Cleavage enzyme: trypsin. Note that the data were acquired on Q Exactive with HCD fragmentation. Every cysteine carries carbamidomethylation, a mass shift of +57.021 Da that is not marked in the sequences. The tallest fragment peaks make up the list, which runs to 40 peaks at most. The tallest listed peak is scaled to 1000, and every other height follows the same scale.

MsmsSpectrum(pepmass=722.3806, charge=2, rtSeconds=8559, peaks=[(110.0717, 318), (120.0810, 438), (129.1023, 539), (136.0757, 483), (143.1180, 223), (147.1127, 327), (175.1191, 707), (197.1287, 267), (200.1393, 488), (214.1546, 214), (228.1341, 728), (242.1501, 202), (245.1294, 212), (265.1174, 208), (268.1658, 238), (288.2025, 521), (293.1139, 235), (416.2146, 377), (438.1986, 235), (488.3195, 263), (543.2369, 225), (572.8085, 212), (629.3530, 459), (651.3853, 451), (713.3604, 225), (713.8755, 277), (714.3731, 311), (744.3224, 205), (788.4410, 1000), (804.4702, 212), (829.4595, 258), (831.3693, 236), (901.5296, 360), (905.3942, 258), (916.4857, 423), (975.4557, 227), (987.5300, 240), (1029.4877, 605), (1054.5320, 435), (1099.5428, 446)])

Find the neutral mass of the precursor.
Using (m/z − 1.00728) × 2, the mass is 1442.747 Da.

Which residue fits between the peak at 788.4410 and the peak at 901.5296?
Spacing 113.0886 -> leucine or isoleucine (L/I), residue mass 113.0841.

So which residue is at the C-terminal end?
R, that is, arginine.

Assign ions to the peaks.
y1 +R (175.12), y2 +I (288.20), y4 +SL (488.32), y5 +Y (651.39), y6 +H (788.44), y7 +I (901.53), y9²⁺ +DQ (572.81), y10²⁺ +L (629.35), b5 (543.24), precursor-NH3²⁺ (713.88), immonium H (110.07), immonium Y (136.08), precursor-NH3²⁺ isotope (714.37)

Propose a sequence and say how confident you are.
ADLDQIHYSLIR
P(correct): 99%
Close rivals: none in contention

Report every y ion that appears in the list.
y1, y2, y4, y5, y6, y7, y9 and y10.

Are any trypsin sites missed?
There are none.